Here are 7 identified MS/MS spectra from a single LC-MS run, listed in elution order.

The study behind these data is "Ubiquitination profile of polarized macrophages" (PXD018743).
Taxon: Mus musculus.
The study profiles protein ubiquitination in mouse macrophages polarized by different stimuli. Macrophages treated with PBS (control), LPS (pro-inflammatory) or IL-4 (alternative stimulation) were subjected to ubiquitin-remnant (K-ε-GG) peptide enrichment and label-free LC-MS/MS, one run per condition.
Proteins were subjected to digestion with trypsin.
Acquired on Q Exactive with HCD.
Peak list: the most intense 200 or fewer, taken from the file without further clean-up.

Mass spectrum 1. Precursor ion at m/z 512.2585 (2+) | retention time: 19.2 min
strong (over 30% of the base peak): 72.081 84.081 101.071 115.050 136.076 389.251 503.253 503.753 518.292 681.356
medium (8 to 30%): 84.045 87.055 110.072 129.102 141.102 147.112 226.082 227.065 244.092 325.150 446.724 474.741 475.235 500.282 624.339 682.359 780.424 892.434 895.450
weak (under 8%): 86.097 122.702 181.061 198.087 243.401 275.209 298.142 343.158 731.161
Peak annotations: 84.081 -> imm. K-NH3, 503.253 -> precursor-H2O++, 72.081 -> imm. V, 136.076 -> imm. Y, 681.356 -> y4, 389.251 -> y2, 101.071 -> a1, 518.292 -> y3, 503.753 -> precursor-H2O++ iso1, 129.102 -> y1-H2O, 500.282 -> y3-H2O, 84.045 -> imm. E-H2O, 244.092 -> b2, 780.424 -> y5, 226.082 -> b2-H2O, 147.112 -> y1, 227.065 -> b2-NH3, 895.450 -> y6, 325.150 -> b3-H2O, 682.359 -> y4 iso1, 343.158 -> b3
Likeliest peptide: QDVYEK[+114.0429]K
Probability: 99%
PTMs: a diglycine remnant of ubiquitin on K6 | Calculated mass: 1022.5033 Da | Precursor error: -0.8 ppm | Share of listed intensity explained: 80% | Backbone bonds with an ion: 6 of 6 | Protein match: RAC-alpha serine/threonine-protein kinase (Akt1, P31750) | Protein positions: 414-420 | Species: Mus musculus

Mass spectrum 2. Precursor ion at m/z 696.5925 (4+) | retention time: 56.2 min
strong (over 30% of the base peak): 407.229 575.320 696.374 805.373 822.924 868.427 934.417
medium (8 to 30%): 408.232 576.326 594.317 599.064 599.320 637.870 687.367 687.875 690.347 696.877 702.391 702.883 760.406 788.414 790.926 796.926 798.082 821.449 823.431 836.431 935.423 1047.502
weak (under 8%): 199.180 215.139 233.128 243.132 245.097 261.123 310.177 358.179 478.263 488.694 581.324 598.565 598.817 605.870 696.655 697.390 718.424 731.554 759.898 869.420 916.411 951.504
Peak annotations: 575.320 -> y5, 407.229 -> y3, 934.417 -> y8, 868.427 -> b14++, 805.373 -> y7, 788.414 -> b13++, 1047.502 -> y9, 935.423 -> y8 iso1, 702.391 -> b11++, 690.347 -> y6, 760.406 -> b12++ iso1, 637.870 -> b10++, 576.326 -> y5 iso1, 408.232 -> y3 iso1, 581.324 -> b9++, 478.263 -> y4, 759.898 -> b12++, 951.504 -> b7, 261.123 -> int. PY, 215.139 -> int. TL, 243.132 -> int. LE, 245.097 -> b2, 358.179 -> b3, 233.128 -> int. PY-CO, 310.177 -> y2
Likeliest peptide: M[+15.9949]PLK[+114.0429]TLHPLLEDGC[+57.0215]IEDDPAPYK picked at isotope +1
Probability: 98%
PTMs: oxidation on M1, a diglycine remnant of ubiquitin on K4 and carbamidomethylation on C14 | Calculated mass: 2781.3354 Da | Share of listed intensity explained: 56% | Backbone bonds with an ion: 16 of 22 | Protein match: E3 ubiquitin-protein ligase RNF213 (Rnf213, E9Q555) | Protein positions: 2816-2838 | Species: Mus musculus

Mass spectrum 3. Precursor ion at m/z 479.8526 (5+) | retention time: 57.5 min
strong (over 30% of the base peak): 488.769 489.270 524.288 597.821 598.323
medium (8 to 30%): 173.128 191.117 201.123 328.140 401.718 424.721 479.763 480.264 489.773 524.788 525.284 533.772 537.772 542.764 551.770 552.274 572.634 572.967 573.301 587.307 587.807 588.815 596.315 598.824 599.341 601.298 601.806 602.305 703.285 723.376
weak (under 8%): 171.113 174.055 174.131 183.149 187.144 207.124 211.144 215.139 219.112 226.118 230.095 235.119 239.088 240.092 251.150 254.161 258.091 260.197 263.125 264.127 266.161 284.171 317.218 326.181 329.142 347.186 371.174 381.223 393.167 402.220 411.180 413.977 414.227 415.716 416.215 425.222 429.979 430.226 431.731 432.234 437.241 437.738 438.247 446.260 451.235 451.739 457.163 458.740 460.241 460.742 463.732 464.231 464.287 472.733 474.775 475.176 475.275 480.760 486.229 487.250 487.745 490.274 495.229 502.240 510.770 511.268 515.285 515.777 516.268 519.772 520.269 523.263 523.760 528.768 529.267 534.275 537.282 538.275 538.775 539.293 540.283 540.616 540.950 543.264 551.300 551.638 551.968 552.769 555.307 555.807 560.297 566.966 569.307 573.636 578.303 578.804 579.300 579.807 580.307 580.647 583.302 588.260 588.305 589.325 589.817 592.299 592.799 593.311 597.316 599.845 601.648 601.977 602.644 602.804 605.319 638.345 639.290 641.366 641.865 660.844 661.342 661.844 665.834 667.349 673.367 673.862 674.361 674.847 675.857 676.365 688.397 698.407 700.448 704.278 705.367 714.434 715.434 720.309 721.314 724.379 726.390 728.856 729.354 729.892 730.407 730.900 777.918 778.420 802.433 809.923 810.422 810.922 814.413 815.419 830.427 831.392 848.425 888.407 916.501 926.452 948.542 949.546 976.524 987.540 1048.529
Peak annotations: 488.769 -> y9++, 597.821 -> y11++, 489.270 -> y9++ iso1, 524.288 -> y10++, 598.323 -> y11++ iso1, 524.788 -> y10++ iso1, 551.770 -> b9++, 489.773 -> y9++ iso2, 191.117 -> y3++, 703.285 -> b5, 328.140 -> b2, 598.824 -> y11++ iso2, 601.298 -> b10++, 596.315 -> int. PRPSTG, 542.764 -> b9-H2O++, 552.274 -> b9++ iso1, 723.376 -> y7, 254.161 -> int. PR, 219.112 -> int. FA, 515.777 -> y10-NH3++, 515.285 -> y10-H2O++, 463.732 -> b7-H2O++, 667.349 -> y13-NH3++, 592.799 -> b10-NH3++, 592.299 -> b10-H2O++, 438.247 -> y4, 381.223 -> y3, 235.119 -> int. PH, 543.264 -> b9-H2O++ iso1, 588.260 -> b4, 326.181 -> y9+++, 475.176 -> b3, 674.847 -> b11++, 490.274 -> y9++ iso3, 597.316 -> int. PRPSTG iso1, 539.293 -> y5, 724.379 -> y7 iso1, 431.731 -> y8-NH3++, 639.290 -> b5-CH4SO, 284.171 -> y2, 472.733 -> b7++, 411.180 -> b3-CH4SO, 266.161 -> y2-H2O, 523.263 -> b8++, 457.163 -> b3-H2O, 187.144 -> int. LT-CO, 705.367 -> y7-H2O, 523.760 -> b8++ iso1, 207.124 -> int. PH-CO, 976.524 -> y9, 726.390 -> y14++, 329.142 -> b2 iso1, 665.834 -> b11-H2O++, 638.345 -> y12-H2O++, 464.231 -> b7-H2O++ iso1, 215.139 -> int. LT, 432.234 -> y8-NH3++ iso1, 926.452 -> b7-H2O
Likeliest peptide: HW[+3.9949]M[+15.9949]LDKLTGVFAPRPSTGPHK
Probability: 90%
PTMs: oxidation to kynurenine on W2 and oxidation on M3 | Calculated mass: 2394.2267 Da | Precursor error: -0.0 ppm | Share of listed intensity explained: 47% | Backbone bonds with an ion: 15 of 20 | Protein match: Small ribosomal subunit protein eS4 (Rps4x, P62702) | Protein positions: 17-37 | Species: Mus musculus

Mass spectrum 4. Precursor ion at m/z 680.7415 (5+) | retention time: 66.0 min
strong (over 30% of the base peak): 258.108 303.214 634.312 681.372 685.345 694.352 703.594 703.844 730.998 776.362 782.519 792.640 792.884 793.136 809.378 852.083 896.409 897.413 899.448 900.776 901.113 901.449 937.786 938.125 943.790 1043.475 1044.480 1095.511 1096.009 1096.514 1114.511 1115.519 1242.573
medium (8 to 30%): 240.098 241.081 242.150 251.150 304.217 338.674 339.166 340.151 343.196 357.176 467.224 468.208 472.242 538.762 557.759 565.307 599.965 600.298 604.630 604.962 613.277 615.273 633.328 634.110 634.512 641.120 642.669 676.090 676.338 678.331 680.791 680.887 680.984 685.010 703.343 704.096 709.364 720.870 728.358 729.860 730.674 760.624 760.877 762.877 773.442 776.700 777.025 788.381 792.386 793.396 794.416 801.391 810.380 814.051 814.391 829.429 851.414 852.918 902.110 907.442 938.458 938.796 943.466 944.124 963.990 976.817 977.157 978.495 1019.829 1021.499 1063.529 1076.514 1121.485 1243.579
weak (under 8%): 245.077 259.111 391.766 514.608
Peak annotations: 303.214 -> y2, 896.409 -> y7, 1114.511 -> y9, 1043.475 -> y8, 901.113 -> y21+++ iso1, 901.449 -> y21+++ iso2, 900.776 -> y21+++, 1095.511 -> y17++, 1096.009 -> y17++ iso1, 776.362 -> y18+++, 809.378 -> y6, 694.352 -> y5, 1096.514 -> y17++ iso2, 1115.519 -> y9 iso1, 258.108 -> int. QE, 897.413 -> y7 iso1, 1044.480 -> y8 iso1, 1242.573 -> y10, 357.176 -> int. QEV, 730.674 -> y17+++, 814.051 -> y19+++, 565.307 -> y4, 814.391 -> y19+++ iso1, 943.466 -> y22+++, 776.700 -> y18+++ iso1, 338.674 -> y5-H2O++, 343.196 -> b3, 1243.579 -> y10 iso1, 339.166 -> y5-NH3++, 676.338 -> y5-H2O, 613.277 -> y10-NH3++, 251.150 -> int. LH, 678.331 -> y11++, 304.217 -> y2 iso1, 810.380 -> y6 iso1, 240.098 -> int. QE-H2O, 557.759 -> y9++, 472.242 -> b4, 242.150 -> int. LQ, 245.077 -> int. DE, 259.111 -> int. QE iso1
Likeliest peptide: TLQEVQFLLHPK[+114.0429]DHENIQAFSDEFDKR picked at isotope +1
Probability: 98%
PTMs: a diglycine remnant of ubiquitin on K12 | Calculated mass: 3397.6691 Da | Share of listed intensity explained: 48% | Backbone bonds with an ion: 16 of 26 | Protein match: Protein mono-ADP-ribosyltransferase PARP14 (Parp14, Q2EMV9) | Protein positions: 1175-1201 | Species: Mus musculus

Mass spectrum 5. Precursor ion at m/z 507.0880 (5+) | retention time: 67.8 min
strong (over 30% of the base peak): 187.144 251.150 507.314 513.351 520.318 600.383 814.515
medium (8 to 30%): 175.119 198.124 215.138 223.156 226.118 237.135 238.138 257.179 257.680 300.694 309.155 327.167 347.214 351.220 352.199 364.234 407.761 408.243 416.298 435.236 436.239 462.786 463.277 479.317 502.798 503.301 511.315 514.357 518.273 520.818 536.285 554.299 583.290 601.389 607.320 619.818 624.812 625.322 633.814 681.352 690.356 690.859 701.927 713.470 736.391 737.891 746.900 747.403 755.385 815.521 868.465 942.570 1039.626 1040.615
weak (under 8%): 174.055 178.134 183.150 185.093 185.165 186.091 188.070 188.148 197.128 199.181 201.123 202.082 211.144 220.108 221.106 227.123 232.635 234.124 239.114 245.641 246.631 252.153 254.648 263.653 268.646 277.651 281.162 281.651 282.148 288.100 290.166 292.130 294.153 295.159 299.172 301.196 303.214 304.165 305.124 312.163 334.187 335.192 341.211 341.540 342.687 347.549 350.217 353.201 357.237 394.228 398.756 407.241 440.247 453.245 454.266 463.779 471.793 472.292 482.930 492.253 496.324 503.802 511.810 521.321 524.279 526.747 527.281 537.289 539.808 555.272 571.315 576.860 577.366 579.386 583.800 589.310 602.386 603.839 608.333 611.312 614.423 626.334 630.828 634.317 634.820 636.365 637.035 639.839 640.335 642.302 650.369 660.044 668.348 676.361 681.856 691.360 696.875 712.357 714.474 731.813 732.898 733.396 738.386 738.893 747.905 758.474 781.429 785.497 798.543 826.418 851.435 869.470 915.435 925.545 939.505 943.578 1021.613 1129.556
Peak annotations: 600.383 -> y5, 513.351 -> y4, 520.318 -> y9++, 814.515 -> y7, 187.144 -> a2, 251.150 -> int. LH, 520.818 -> y9++ iso1, 713.470 -> y6, 226.118 -> int. PQ, 601.389 -> y5 iso1, 746.900 -> b13++, 690.356 -> b12++, 300.694 -> y5++, 352.199 -> b3, 257.179 -> y4++, 175.119 -> y1, 514.357 -> y4 iso1, 690.859 -> b12++ iso1, 347.214 -> y9+++, 463.277 -> y8-NH3++, 309.155 -> int. PQT-H2O, 536.285 -> b5-H2O, 407.761 -> y7++, 215.138 -> b2, 747.403 -> b13++ iso1, 633.814 -> b11++, 815.521 -> y7 iso1, 364.234 -> int. LHL, 1039.626 -> y9, 511.315 -> y9-H2O++, 327.167 -> int. PQT, 607.320 -> b6-H2O, 435.236 -> b4-H2O, 416.298 -> y3, 701.927 -> y12++, 737.891 -> b13-H2O++, 223.156 -> int. LH-CO, 681.352 -> b12-H2O++, 462.786 -> y8-H2O++, 198.124 -> int. PQ-CO, 624.812 -> b11-H2O++, 554.299 -> b5, 942.570 -> y8, 257.680 -> y4++ iso1, 738.386 -> b13-H2O++ iso1, 634.317 -> b11++ iso1, 347.549 -> y9+++ iso1, 252.153 -> int. LH iso1, 398.756 -> y7-H2O++, 453.245 -> b4, 303.214 -> y2, 714.474 -> y6 iso1, 239.114 -> int. HT, 925.545 -> y8-NH3, 463.779 -> y8-NH3++ iso1, 202.082 -> int. SN, 691.360 -> b12++ iso2, 576.860 -> y10++, 357.237 -> y6++, 201.123 -> int. LS, 268.646 -> b5-H2O++, 537.289 -> b5-H2O iso1, 636.365 -> y16+++, 747.905 -> b13++ iso2, 681.856 -> b12-H2O++ iso1, 304.165 -> b6-H2O++, 227.123 -> int. PQ iso1, 334.187 -> b3-H2O, 183.150 -> int. IP-CO, 738.893 -> b13-H2O++ iso2, 712.357 -> b7, 197.128 -> b2-H2O, 496.324 -> y4-NH3, 277.651 -> b5++, 943.578 -> y8 iso1, 1129.556 -> b10, 634.820 -> b11++ iso2, 301.196 -> y5++ iso1, 758.474 -> y13++, 660.044 -> y17+++, 521.321 -> y9++ iso2, 471.793 -> y8++, 472.292 -> y8++ iso1, 577.366 -> y10++ iso1, 527.281 -> int. PQTLS, 1021.613 -> y9-H2O, 185.093 -> int. SP, 188.148 -> a2 iso1, 353.201 -> b3 iso1, 211.144 -> int. IP, 305.124 -> int. NW[+3.9949]
Likeliest peptide: TLHTTASNW[+3.9949]LHLIPQTLSPLKR
Probability: 85%
PTMs: oxidation to kynurenine on W9 | Calculated mass: 2530.4020 Da | Precursor error: +0.6 ppm | Share of listed intensity explained: 67% | Backbone bonds with an ion: 19 of 21 | Protein match: Cytoplasmic dynein 1 heavy chain 1 (Dync1h1, Q9JHU4) | Protein positions: 4377-4398 | Species: Mus musculus

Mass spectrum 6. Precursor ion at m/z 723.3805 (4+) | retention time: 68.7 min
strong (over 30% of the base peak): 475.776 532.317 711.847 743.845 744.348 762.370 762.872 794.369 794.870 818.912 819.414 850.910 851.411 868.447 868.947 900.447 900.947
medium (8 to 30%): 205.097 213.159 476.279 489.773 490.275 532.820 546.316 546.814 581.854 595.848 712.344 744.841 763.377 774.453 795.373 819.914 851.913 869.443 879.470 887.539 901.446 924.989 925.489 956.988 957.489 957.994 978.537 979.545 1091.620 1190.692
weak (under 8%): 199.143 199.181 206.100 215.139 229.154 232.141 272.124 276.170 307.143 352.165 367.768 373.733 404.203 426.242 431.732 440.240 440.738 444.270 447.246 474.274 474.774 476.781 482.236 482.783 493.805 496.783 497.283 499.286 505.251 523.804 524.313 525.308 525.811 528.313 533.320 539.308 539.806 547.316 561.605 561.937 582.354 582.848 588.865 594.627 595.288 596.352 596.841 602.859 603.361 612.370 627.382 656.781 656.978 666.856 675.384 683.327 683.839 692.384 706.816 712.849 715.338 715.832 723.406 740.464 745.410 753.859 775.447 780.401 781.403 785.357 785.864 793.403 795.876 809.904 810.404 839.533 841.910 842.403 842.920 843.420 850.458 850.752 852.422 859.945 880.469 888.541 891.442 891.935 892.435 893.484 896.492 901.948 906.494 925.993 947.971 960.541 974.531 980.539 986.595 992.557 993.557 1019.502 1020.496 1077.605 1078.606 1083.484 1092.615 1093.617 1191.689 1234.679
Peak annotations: 794.369 -> y14++, 850.910 -> y15++, 794.870 -> y14++ iso1, 818.912 -> y15-CH4SO++, 851.411 -> y15++ iso1, 743.845 -> y13++, 762.370 -> y14-CH4SO++, 900.447 -> y16++, 868.447 -> y16-CH4SO++, 819.414 -> y15-CH4SO++ iso1, 900.947 -> y16++ iso1, 744.348 -> y13++ iso1, 868.947 -> y16-CH4SO++ iso1, 762.872 -> y14-CH4SO++ iso1, 711.847 -> y13-CH4SO++, 978.537 -> b9, 546.316 -> b10++, 795.373 -> y14++ iso2, 956.988 -> y17++, 851.913 -> y15++ iso2, 1091.620 -> b10, 924.989 -> y17-CH4SO++, 901.446 -> y16++ iso2, 925.489 -> y17-CH4SO++ iso1, 213.159 -> int. VI, 957.489 -> y17++ iso1, 205.097 -> b2, 879.470 -> b8, 712.344 -> y13-CH4SO++ iso1, 979.545 -> b9 iso1, 819.914 -> y15-CH4SO++ iso2, 489.773 -> b9++, 546.814 -> b10++ iso1, 595.848 -> b11++, 869.443 -> y16-CH4SO++ iso2, 763.377 -> y14-CH4SO++ iso2, 957.994 -> y17++ iso2, 490.275 -> b9++ iso1, 1190.692 -> b11, 715.338 -> y12++, 1092.615 -> b10 iso1, 925.993 -> y17-CH4SO++ iso2, 785.864 -> y14-NH3++, 1083.484 -> y10, 880.469 -> b8 iso1, 712.849 -> y13-CH4SO++ iso2, 841.910 -> y15-H2O++, 891.935 -> y16-NH3++, 1191.689 -> b11 iso1, 596.352 -> b11++ iso1, 901.948 -> y16++ iso3, 780.401 -> b7, 891.442 -> y16-H2O++, 785.357 -> y6, 440.240 -> b8++, 215.139 -> int. LT, 352.165 -> b3, 852.422 -> y15++ iso3, 276.170 -> int. FK, 1093.617 -> b10 iso2, 505.251 -> int. TGW[+3.9949]R, 547.316 -> b10++ iso2, 795.876 -> y14++ iso3, 404.203 -> int. GW[+3.9949]R, 781.403 -> b7 iso1, 272.124 -> int. GDV, 892.435 -> y16-NH3++ iso1, 440.738 -> b8++ iso1, 706.816 -> y12-NH3++, 199.143 -> int. VV, 206.100 -> b2 iso1
Likeliest peptide: GFFKKGDVVIVLTGW[+3.9949]RPGSGFTNTM[+15.9949]R
Probability: 85%
PTMs: oxidation to kynurenine on W15 and oxidation on M25 | Calculated mass: 2889.4960 Da | Precursor error: -1.1 ppm | Share of listed intensity explained: 78% | Backbone bonds with an ion: 12 of 25 | Protein match: Pyruvate kinase PKM (Pkm, P52480) | Protein positions: 501-526 | Species: Mus musculus

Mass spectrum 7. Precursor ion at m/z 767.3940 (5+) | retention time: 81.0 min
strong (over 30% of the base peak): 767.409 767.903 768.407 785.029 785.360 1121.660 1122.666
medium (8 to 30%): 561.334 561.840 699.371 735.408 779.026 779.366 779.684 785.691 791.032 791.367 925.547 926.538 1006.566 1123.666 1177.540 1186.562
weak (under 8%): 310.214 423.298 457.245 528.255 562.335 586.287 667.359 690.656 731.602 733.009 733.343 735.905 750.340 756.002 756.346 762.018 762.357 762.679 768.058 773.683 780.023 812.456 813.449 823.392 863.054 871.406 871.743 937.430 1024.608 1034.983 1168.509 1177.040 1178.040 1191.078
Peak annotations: 1121.660 -> y9, 1122.666 -> y9 iso1, 925.547 -> y7, 561.334 -> y9++, 791.367 -> b20+++ iso1, 791.032 -> b20+++, 1177.540 -> b20-H2O++ iso1, 561.840 -> y9++ iso1, 699.371 -> y5, 1123.666 -> y9 iso2, 812.456 -> y6, 762.018 -> b19+++, 1034.983 -> b17++, 871.406 -> b22+++, 1177.040 -> b20-H2O++, 871.743 -> b22+++ iso1, 1024.608 -> y8, 733.009 -> b18+++, 937.430 -> b7, 1178.040 -> b20-H2O++ iso2, 762.357 -> b19+++ iso1, 586.287 -> y4, 733.343 -> b18+++ iso1, 310.214 -> int. PVL, 457.245 -> y3, 423.298 -> int. PVLL
Likeliest peptide: C[+57.0215]APQK[+114.0429]HTPPDVEREPPDQSSIQVPVLLLEYFK picked at isotope +1
Probability: 90%
PTMs: carbamidomethylation on C1 and a diglycine remnant of ubiquitin on K5 | Calculated mass: 3830.9302 Da | Share of listed intensity explained: 39% | Backbone bonds with an ion: 13 of 31 | Protein match: E3 ubiquitin-protein ligase DTX3L (Dtx3l, Q3UIR3) | Protein positions: 221-252 | Species: Mus musculus